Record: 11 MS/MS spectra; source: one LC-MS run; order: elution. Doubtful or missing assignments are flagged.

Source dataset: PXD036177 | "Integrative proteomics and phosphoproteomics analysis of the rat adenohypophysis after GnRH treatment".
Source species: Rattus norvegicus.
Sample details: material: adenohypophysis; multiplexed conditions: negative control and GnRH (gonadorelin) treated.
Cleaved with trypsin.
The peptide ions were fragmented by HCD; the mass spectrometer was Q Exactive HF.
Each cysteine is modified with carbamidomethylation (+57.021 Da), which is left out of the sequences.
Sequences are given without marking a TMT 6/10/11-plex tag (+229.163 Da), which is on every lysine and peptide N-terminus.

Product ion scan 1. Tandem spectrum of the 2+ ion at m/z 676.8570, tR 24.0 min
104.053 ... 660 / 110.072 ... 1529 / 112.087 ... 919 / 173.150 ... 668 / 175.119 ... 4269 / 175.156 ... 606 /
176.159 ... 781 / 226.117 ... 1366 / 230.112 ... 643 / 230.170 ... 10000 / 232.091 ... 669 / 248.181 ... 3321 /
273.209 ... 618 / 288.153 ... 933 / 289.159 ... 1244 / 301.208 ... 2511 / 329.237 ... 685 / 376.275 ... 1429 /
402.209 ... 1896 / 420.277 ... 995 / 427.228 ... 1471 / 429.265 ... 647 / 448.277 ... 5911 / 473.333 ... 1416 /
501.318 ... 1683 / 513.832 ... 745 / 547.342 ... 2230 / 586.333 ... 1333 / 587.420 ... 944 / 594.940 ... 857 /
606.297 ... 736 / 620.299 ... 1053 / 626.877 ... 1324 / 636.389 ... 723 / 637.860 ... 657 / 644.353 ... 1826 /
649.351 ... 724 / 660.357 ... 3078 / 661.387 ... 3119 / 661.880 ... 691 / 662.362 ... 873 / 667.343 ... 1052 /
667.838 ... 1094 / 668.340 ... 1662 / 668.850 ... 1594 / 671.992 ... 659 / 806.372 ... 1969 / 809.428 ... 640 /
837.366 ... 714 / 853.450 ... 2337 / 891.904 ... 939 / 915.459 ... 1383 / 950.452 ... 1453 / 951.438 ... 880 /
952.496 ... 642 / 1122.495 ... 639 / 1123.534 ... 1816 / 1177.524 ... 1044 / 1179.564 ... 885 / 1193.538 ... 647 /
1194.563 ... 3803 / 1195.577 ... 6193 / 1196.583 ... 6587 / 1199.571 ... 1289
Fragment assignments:
y1 +K	376.28
y3 +NG	547.34
y4 +D	662.36
y5 +F	809.43
b5	806.37
y4-H2O	644.35
y6-H2O	951.44
precursor-H2O++	667.84
precursor-NH3++	668.34
intact tag	230.17
Proposed peptide: PGCFDNGK [0.70]; something else [0.30]
Measured neutral mass: 1351.699 Da

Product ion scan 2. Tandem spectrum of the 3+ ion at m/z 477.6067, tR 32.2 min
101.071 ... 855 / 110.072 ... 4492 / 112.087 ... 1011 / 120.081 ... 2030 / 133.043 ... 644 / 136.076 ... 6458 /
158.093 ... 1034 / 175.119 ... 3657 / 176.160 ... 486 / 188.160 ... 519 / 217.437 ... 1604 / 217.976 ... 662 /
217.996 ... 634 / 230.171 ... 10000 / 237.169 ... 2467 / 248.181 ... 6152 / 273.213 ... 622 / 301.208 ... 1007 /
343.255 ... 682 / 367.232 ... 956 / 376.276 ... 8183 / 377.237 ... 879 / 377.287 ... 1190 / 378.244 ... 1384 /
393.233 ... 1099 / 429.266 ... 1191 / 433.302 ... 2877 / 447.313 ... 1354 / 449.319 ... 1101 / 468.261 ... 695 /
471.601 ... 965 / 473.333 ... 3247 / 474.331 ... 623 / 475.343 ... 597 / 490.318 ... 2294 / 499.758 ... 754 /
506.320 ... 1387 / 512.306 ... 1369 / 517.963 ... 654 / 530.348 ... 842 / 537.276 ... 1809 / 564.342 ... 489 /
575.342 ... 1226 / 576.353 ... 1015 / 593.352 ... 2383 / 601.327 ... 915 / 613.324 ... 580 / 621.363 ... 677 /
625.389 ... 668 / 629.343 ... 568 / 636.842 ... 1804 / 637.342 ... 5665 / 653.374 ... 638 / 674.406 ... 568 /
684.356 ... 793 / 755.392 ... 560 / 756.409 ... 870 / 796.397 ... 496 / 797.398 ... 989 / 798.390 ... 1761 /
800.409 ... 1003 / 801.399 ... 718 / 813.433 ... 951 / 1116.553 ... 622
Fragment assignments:
y1 +K	376.28
y2 +P	473.33
y2++	237.17
y3 +G	530.35
y5 +GS	674.41
b1 +Y	393.23
b2 +L	506.32
b3 +S	593.35
b4 +Y	756.41
b5 +G	813.43
b3-H2O	575.34
precursor-NH3+++	471.60
immonium Y	136.08
intact tag	230.17
Proposed peptide: YLSYGSGPK with an M+1 precursor [0.90]
Modifications: only the fixed ones
Bonds covered: 8 of 8
Measured neutral mass: 1429.798 Da (M+1 peak)

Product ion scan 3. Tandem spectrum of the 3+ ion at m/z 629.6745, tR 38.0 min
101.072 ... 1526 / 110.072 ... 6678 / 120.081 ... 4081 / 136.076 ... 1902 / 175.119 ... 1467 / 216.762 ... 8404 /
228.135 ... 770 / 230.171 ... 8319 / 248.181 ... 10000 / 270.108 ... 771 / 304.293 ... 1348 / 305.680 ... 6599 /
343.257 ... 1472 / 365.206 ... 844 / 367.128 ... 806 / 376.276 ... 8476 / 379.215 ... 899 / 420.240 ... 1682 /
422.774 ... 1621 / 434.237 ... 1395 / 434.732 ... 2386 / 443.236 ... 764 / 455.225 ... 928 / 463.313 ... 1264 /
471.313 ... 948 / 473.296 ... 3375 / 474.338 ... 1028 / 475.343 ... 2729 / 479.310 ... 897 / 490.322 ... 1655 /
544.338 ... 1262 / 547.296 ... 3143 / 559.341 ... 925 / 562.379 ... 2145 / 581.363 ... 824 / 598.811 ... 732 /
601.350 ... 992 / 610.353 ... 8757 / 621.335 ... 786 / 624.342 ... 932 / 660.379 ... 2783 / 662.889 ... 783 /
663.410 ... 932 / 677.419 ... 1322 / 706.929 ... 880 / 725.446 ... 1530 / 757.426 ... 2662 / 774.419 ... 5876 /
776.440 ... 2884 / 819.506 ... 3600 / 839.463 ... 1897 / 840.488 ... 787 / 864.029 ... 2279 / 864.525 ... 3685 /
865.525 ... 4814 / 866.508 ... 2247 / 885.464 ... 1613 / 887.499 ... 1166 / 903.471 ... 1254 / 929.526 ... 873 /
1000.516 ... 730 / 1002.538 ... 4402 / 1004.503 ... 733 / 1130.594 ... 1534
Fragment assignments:
y1 +K	376.28
y2 +D[-18.0106]	473.30
y3 +H	610.35
y3++	305.68
y4 +F	757.43
y4++	379.22
y5 +Q	885.46
y5++	443.24
y6 +D	1000.52
b3 +TSE	547.30
b4 +L	660.38
b5 +N	774.42
b6 +L	887.50
b7 +D	1002.54
b8 +Q	1130.59
y5-H2O++	434.24
y5-NH3++	434.73
int LN	228.14
immonium Q	101.07
immonium H	110.07
immonium F	120.08
intact tag	230.17
Proposed peptide: TSELNLDQFHD[-18.0106]K [0.90]
Modifications: dehydration on D11
Bonds covered: 9 of 11
Measured neutral mass: 1886.002 Da

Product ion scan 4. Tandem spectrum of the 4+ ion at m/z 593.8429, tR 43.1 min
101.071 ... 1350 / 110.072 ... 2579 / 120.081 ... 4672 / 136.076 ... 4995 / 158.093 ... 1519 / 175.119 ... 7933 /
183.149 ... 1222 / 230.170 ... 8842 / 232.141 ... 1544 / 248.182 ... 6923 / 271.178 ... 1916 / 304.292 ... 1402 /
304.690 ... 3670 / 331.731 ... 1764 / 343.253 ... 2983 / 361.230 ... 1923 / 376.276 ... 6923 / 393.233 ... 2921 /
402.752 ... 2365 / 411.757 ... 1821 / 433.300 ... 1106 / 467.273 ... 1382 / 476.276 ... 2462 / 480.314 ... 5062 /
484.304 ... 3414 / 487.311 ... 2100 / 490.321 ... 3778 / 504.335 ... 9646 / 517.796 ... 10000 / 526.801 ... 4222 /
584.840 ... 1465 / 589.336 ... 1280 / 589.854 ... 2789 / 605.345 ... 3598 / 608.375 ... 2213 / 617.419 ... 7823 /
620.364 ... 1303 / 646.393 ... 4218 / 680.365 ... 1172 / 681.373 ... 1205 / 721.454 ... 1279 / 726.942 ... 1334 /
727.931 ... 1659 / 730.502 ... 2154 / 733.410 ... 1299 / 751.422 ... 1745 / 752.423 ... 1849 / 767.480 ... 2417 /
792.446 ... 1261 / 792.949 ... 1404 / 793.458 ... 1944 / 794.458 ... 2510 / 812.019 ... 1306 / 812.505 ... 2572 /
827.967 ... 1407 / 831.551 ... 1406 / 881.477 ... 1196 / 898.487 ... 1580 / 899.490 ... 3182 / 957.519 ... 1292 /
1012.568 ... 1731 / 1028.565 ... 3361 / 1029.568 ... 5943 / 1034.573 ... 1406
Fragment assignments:
y1 +K	376.28
y2 +G	433.30
y3 +G	490.32
y4 +D	605.35
b5++	484.30
b7++ +PN	589.85
b8++ +L	646.39
b9++ +Y	727.93
b10++ +E	792.45
b11++ +A	827.97
precursor-H2O++++	589.34
immonium Y	136.08
intact tag	230.17
b10++ M+1	792.95
b10++ M+2	793.46
Proposed peptide: PAKPDPNLYEALDGGK [0.99]
Modifications: only the fixed ones
Bonds covered: 10 of 15
Measured neutral mass: 2371.342 Da

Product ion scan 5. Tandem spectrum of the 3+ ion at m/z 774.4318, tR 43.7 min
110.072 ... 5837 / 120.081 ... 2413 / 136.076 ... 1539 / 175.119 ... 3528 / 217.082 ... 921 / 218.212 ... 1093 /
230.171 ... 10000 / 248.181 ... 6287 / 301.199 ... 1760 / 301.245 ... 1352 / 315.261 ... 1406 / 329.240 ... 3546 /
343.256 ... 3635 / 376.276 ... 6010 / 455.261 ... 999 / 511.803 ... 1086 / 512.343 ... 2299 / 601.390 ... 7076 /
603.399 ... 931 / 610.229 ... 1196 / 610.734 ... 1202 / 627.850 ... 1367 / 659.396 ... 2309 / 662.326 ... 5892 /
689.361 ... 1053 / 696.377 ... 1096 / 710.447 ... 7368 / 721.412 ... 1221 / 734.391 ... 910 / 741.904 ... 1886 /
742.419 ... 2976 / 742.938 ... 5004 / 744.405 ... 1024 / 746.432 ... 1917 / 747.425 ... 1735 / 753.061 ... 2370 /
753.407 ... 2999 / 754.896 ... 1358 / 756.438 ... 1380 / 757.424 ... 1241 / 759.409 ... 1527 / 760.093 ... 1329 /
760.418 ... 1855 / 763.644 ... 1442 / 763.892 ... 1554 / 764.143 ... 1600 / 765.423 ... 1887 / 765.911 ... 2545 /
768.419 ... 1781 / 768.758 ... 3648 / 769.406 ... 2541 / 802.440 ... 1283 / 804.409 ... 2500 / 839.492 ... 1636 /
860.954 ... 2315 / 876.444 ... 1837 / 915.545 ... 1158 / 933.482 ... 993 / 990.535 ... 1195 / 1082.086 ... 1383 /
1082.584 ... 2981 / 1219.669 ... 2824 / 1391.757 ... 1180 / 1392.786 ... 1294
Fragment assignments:
y1 +K	376.28
y3 +PQ	601.39
y3++	301.20
y12++	741.90
y15++ +GPD	876.44
y16++ +N	933.48
b1 +L	343.26
b6	839.49
a1	315.26
precursor-H2O+++	768.42
precursor-NH3+++	768.76
intact tag	230.17
Proposed peptide: LLNGPDVETGTSTAIPQK, carrying a sodium ion in place of a proton (+21.982 Da) at an undetermined site [0.35]; something else [0.65]
Measured neutral mass: 2320.274 Da

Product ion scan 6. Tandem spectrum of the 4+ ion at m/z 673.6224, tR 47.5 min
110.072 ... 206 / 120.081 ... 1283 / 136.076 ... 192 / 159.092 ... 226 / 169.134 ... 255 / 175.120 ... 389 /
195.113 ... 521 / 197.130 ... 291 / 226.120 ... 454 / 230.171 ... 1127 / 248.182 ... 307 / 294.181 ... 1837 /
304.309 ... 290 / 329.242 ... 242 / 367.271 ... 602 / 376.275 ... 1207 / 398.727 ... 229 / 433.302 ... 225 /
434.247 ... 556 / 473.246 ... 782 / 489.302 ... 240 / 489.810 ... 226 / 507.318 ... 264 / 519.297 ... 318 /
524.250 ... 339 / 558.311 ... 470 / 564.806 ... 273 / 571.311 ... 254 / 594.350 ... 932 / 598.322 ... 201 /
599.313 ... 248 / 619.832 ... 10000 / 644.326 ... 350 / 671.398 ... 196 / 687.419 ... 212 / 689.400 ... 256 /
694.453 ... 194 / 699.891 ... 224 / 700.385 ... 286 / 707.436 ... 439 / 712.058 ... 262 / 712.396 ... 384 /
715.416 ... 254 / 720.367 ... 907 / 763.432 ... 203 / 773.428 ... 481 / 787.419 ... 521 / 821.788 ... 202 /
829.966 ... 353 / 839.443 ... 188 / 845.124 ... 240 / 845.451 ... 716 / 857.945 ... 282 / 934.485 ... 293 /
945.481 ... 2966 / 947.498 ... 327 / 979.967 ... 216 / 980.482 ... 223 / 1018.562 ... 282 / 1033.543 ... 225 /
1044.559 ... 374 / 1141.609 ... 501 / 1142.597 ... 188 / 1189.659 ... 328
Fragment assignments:
y1 +K	376.28
y2++ +K	367.27
y4++ +ED	489.30
y8++	699.89
y9++ +F	773.43
y10++ +I	829.97
y15+++	712.06
b3 +NVD	558.31
b6 +GTA	787.42
b7 +F	934.49
b8 +V	1033.54
immonium F	120.08
intact tag	230.17
y15+++ M+1	712.40
Proposed peptide: NVDGTAFVIFGVQDEDKK + a sodium ion in place of a proton (+21.982 Da) (site open) [0.90]
Measured neutral mass: 2690.460 Da

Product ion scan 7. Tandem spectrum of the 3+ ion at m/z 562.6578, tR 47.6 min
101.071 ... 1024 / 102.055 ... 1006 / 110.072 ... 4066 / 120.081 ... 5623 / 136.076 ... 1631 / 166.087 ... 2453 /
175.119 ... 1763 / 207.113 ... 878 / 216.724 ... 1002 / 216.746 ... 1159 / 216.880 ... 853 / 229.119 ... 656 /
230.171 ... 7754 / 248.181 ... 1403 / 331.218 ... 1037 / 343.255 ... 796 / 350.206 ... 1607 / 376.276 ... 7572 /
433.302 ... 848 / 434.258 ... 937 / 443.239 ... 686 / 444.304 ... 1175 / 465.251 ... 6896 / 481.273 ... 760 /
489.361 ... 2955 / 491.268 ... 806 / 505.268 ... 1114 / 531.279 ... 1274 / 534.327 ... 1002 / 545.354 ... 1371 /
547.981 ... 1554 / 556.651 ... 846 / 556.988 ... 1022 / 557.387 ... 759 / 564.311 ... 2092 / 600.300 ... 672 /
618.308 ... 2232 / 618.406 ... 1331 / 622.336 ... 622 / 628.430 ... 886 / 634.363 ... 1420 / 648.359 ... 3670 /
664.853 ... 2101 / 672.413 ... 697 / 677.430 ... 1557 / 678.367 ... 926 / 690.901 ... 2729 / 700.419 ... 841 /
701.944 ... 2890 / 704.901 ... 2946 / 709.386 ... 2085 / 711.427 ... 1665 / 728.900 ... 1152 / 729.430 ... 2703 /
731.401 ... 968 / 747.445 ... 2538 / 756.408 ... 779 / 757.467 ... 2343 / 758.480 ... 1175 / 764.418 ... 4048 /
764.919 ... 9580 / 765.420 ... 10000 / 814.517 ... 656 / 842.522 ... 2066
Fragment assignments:
y1 +K	376.28
y2 +L	489.36
y4 +GM	677.43
y6++ +TE[+21.9819]	465.25
b1 +T	331.22
b2 +I	444.30
b3 +L	557.39
b4 +A	628.43
b5 +E	757.47
precursor-H2O+++	556.65
precursor-NH3+++	556.99
immonium E	102.06
intact tag	230.17
Proposed peptide: TILAETEGMLK with a sodium ion in place of a proton (+21.982 Da); the site is not settled [0.90]
Measured neutral mass: 1684.952 Da

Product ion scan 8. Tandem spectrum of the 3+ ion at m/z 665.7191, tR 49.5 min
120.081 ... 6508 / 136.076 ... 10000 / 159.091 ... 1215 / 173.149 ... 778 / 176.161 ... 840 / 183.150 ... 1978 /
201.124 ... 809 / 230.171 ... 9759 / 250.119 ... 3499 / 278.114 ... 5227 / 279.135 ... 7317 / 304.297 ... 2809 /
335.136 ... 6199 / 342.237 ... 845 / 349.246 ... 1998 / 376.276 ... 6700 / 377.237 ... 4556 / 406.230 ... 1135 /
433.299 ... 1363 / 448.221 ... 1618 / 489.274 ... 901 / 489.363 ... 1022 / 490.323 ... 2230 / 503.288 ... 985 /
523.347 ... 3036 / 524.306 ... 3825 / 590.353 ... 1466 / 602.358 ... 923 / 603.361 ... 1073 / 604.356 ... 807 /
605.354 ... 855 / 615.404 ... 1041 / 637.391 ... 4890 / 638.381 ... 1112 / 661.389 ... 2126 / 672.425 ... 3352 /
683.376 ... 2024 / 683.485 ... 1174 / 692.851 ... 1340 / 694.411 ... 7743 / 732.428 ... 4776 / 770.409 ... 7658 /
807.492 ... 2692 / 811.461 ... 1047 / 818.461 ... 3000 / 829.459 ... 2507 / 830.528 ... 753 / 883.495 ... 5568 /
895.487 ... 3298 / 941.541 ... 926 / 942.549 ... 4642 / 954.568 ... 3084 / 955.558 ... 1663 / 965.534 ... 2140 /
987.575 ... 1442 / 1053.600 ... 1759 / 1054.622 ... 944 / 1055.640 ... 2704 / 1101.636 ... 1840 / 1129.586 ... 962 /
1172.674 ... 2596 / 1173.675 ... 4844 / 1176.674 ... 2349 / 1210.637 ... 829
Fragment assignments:
y1 +K	376.28
y2 +I	489.36
y4 +GS[-18.0106]	615.40
y5 +G	672.43
y8 +SDL	987.58
b4	661.39
b5 +A	732.43
b6 +Y	895.49
b9 +LSD	1210.64
y7-NH3	883.50
immonium F	120.08
immonium Y	136.08
intact tag	230.17
Proposed peptide: VFANAYLSDLGGS[-18.0106]IK [0.85]; something else [0.15]
Modifications: dehydration on S13
Bonds covered: 9 of 14
Measured neutral mass: 1994.135 Da

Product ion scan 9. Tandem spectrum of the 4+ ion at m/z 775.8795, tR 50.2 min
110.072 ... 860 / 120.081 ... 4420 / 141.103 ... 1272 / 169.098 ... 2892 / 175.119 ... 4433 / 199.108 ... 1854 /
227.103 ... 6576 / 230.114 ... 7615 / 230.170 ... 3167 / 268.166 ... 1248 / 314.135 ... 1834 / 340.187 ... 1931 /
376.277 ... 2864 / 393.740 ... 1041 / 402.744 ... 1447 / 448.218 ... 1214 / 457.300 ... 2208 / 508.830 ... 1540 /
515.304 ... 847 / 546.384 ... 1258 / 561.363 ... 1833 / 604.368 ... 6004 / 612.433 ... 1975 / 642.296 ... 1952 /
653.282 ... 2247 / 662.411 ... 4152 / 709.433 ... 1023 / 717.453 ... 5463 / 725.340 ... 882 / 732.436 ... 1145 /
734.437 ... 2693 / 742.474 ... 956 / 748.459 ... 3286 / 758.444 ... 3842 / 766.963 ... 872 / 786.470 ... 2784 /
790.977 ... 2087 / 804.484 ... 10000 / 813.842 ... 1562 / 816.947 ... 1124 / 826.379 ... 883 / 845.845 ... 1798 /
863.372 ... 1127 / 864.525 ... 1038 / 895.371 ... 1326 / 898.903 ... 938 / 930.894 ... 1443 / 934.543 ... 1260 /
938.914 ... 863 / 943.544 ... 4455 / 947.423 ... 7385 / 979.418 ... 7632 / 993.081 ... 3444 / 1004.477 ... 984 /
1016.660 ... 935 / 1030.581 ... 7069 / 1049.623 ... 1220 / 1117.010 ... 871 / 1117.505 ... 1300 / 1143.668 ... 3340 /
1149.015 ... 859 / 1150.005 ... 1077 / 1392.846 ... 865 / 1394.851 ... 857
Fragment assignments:
y1 +R	175.12
y4 +SAD	448.22
y6 +GH	642.30
y15++	845.85
y16++ +V	895.37
y17++ +A	930.89
y18++ +P	979.42
y18+++	653.28
y21++ +PEL	1149.02
b2 +LN	457.30
b3 +F	604.37
b4 +L	717.45
b5 +S	804.48
b7 +PE	1030.58
b8 +L	1143.67
y7-CH4SO	725.34
y8-CH4SO	826.38
y15-CH4SO++	813.84
y17-CH4SO++	898.90
y18-CH4SO++	947.42
y21-CH4SO++	1117.01
b5-H2O	786.47
int PA-CO	141.10
int PA	169.10
int PE-CO	199.11
int PE	227.10
int PAV	268.17
int SPE	314.14
int PEL	340.19
immonium H	110.07
immonium F	120.08
intact tag	230.17
y21-CH4SO++ M+1	1117.51
Proposed peptide: LNFLSPELPAVAEFSTNETM[+15.9949]GHSADR with a sodium ion in place of a proton (+21.982 Da) (unlocalised) [0.40]; something else [0.60]
Measured neutral mass: 3099.489 Da

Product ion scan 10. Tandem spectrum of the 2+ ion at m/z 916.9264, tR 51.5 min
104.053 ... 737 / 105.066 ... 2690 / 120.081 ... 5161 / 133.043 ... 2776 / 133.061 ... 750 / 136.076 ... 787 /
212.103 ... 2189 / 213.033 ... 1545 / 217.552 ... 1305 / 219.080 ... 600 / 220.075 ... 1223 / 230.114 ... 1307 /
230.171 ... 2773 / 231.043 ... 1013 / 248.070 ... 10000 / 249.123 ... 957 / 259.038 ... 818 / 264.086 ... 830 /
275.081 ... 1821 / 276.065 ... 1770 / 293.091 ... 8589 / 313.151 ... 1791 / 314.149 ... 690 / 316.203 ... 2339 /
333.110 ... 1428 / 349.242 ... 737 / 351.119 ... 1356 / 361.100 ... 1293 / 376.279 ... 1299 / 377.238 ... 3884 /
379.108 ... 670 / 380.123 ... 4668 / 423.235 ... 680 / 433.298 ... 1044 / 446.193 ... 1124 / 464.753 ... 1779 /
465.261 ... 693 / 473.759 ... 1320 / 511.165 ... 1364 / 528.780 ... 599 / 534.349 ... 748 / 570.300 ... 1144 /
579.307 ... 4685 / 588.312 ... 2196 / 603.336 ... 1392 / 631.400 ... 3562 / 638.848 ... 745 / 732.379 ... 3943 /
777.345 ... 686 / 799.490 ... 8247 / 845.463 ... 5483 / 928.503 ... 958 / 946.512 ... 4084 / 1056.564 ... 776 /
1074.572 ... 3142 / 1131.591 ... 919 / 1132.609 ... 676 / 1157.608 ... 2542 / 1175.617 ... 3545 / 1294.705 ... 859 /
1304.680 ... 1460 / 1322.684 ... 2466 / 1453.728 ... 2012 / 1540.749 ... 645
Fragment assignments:
y1 +N	133.06
y2 +C	293.09
y3 +S	380.12
y4 +M	511.17
b1 +F	377.24
b3 +PE	603.34
b4 +E	732.38
b5 +L	845.46
b6 +T	946.51
b7 +Q	1074.57
b8 +T	1175.62
b9 +F	1322.68
b10 +M	1453.73
b11 +S	1540.75
y2-H2O	275.08
y2-NH3	276.07
b6-H2O	928.50
b7-H2O	1056.56
b8-H2O	1157.61
b9-H2O	1304.68
a1	349.24
int TQ-H2O	212.10
int MS	219.08
int SC-CO	220.08
int TQ	230.11
int SC	248.07
int TF	249.12
immonium M	104.05
immonium F	120.08
immonium C(cam)	133.04
intact tag	230.17
Proposed peptide: FPEELTQTFMSCN [0.99]
Modifications: only the fixed ones
Bonds covered: 11 of 12
Measured neutral mass: 1831.838 Da

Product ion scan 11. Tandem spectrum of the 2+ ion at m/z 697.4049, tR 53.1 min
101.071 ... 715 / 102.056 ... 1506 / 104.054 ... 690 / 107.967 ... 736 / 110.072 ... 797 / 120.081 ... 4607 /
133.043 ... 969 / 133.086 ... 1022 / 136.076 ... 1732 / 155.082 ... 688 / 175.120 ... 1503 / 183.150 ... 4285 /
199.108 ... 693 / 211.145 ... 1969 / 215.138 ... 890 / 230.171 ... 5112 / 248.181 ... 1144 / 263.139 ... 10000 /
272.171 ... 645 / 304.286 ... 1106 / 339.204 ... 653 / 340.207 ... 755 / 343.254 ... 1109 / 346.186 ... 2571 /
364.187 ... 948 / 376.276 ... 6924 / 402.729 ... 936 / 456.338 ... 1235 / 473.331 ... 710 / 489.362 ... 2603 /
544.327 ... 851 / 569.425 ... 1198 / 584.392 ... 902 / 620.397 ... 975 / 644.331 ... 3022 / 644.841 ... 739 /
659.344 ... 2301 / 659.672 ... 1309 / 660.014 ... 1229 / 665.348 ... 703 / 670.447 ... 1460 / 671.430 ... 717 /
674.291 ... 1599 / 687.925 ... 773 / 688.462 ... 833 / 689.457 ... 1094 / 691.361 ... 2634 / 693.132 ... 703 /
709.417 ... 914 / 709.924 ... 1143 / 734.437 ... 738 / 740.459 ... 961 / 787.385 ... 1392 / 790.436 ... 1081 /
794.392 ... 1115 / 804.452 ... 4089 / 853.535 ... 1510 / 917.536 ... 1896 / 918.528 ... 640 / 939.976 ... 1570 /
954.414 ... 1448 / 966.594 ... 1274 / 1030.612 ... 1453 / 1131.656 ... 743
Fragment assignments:
y2 +PF	263.14
y3 +T	364.19
b3 +VSQ	544.33
b4 +M[+15.9949]	691.36
b5 +L	804.45
b6 +I	917.54
b7 +L	1030.61
b8 +T	1131.66
b6-CH4SO	853.54
immonium Q	101.07
immonium M	104.05
immonium F	120.08
intact tag	230.17
Proposed peptide: VSQM[+15.9949]LILTPF [0.99]
Modifications: oxidation on M4
Bonds covered: 6 of 9
Measured neutral mass: 1392.795 Da